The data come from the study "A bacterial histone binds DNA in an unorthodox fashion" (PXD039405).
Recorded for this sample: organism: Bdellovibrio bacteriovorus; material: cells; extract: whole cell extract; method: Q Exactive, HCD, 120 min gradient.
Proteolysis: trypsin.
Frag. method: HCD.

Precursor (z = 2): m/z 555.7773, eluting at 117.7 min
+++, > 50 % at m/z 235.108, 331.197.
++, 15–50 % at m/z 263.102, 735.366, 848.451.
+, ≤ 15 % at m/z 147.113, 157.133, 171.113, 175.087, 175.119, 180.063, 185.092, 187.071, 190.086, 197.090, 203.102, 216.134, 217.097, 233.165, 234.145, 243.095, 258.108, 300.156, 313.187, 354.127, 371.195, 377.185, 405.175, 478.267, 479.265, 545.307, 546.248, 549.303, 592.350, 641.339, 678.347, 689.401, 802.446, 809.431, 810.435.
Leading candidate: DFLGEAFPSK
Match probability: 0.99
Modifications: none | Matched intensity: 83% | Bond coverage: 8 of 9
Ion assignments:
m/z 147.11: y1
m/z 171.11: internal LG
m/z 185.09: internal PS
m/z 187.07: internal GE
m/z 216.13: y2-H2O
m/z 234.15: y2
m/z 235.11: a2
m/z 258.11: internal GEA
m/z 263.10: b2
m/z 300.16: internal LGE
m/z 313.19: y3-H2O
m/z 331.20: y3
m/z 371.20: internal LGEA
m/z 405.18: internal GEAF
m/z 478.27: y4
m/z 549.30: y5
m/z 678.35: y6
m/z 735.37: y7
m/z 848.45: y8